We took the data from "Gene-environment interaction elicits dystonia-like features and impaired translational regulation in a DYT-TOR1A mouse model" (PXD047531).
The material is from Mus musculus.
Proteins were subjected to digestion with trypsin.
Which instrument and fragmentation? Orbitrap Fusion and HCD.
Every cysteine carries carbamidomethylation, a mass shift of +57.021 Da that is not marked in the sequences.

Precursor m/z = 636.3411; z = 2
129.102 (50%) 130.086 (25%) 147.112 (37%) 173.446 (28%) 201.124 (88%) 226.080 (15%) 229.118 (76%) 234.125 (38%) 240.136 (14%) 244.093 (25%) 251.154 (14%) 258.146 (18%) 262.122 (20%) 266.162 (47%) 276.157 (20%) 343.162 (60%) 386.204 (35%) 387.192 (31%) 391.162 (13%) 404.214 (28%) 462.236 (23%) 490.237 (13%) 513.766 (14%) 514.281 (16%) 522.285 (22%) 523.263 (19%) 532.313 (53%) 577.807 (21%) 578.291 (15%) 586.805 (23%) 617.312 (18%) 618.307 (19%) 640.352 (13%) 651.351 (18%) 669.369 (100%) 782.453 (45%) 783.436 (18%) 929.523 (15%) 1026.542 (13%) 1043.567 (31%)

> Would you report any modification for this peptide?
No, none to report.

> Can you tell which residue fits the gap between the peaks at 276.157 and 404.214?
Taking the difference yields 128.057, in agreement with glutamine (Q), residue mass 128.059.

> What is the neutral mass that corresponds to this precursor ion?
The m/z less the proton mass (1.00728), all multiplied by 2, is 1270.668 Da.

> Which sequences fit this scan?
VENFIHKQEK
How sure: 99%
Alternatives: n/a

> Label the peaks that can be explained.
- y1-H2O+, 129.102
- y1-NH3+, 130.086
- y1+, 147.112
- a2+, 201.124
- b2+, 229.118
- internal-EN, 244.093
- y2-H2O+, 258.146
- internal-HK, 266.162
- y2+, 276.157
- b3+, 343.162
- y3-H2O+, 386.204
- y3-NH3+, 387.192
- internal-ENF, 391.162
- y3+, 404.214
- a4+, 462.236
- b4+, 490.237
- y8-NH3++, 513.766
- y8++, 522.285
- internal-HKQE, 523.263
- y4+, 532.313
- y9-H2O++, 577.807
- y9-NH3++, 578.291
- y9++, 586.805
- y5-H2O+, 651.351
- y5+, 669.369
- y6+, 782.453
- y7+, 929.523
- y8-NH3+, 1026.542
- y8+, 1043.567

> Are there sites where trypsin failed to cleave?
1 in total, after K7.

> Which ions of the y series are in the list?
y1, y2, y3, y4, y5, y6, y7, y8 and y9.

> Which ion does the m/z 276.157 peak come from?
What appears at m/z 276.157 is y2+, namely the last 2 residues (EK), charge 1+.

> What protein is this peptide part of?
Phosphatidylinositol transfer protein alpha isoform (Pitpna, P53810), residues 210 to 219.